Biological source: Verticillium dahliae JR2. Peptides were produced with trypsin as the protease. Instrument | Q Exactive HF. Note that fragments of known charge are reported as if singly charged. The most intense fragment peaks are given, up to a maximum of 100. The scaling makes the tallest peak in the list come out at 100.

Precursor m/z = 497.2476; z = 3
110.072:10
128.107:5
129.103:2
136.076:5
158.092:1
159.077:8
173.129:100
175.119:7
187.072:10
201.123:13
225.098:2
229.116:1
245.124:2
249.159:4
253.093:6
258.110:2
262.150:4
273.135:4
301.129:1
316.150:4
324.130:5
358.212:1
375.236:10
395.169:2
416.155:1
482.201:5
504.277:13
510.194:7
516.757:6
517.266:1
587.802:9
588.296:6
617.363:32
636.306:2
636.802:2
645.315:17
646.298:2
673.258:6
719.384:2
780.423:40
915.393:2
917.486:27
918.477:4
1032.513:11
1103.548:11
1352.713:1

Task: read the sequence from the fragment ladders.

The neutral mass is 1488.721 Da for the 3+ precursor at m/z 497.2476.

From the C-terminus, the y series, with water plus one proton (19.018) as its origin:
y1 175.119: +156.101 = R
y2 262.150: +87.031 = S
y3 375.236: +113.086 = L/I
y4 504.277: +129.041 = E
y5 617.363: +113.086 = L/I
y6 780.423: +163.060 = Y
y7 917.486: +137.063 = H
y8 1032.513: +115.027 = D
y9 1103.548: +71.035 = A
How far from the last y ion to MH+? 386.18 = a gap (residues unknown)

Series: b; read from: N-terminus; start: a proton (1.007):
b2 201.123: +200.116 = a gap, perhaps L/I + S, or T + V
b3 316.150: +115.027 = D

From b 316.150, y 1103.548 and the neutral mass: 71.04 = A

So far the sequence reads {200.116}DAADHYLELSR, with masses in place of the unread parts. L stands for leucine or isoleucine, which have the same mass.

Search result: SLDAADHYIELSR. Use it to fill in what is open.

200.116: SL, 200.116 by calculation
Whole peptide: calculated 1488.721 Da, measured 1488.721.

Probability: 99%
Peak labels:
| m/z | ion |
|---|---|
| 110.072 | imm H |
| 136.076 | imm Y |
| 158.092 | y1-NH3 |
| 159.077 | int. DA-CO |
| 173.129 | a2 |
| 175.119 | y1 |
| 187.072 | int. DA |
| 201.123 | b2 |
| 225.098 | int. DH-CO |
| 229.116 | int. LD |
| 245.124 | y2-NH3 |
| 253.093 | int. DH |
| 258.110 | int. DAA |
| 262.150 | y2 |
| 273.135 | int. HY-CO |
| 301.129 | int. HY |
| 316.150 | b3 |
| 324.130 | int. ADH |
| 358.212 | y3-NH3 |
| 375.236 | y3 |
| 395.169 | int. AADH |
| 416.155 | int. DHY |
| 504.277 | y4 |
| 516.757 | y8^2 |
| 587.802 | y10^2 |
| 617.363 | y5 |
| 636.306 | y11-H2O^2 |
| 636.802 | y11-NH3^2 |
| 645.315 | y11^2 |
| 780.423 | y6 |
| 917.486 | y7 |
| 1032.513 | y8 |
| 1103.548 | y9 |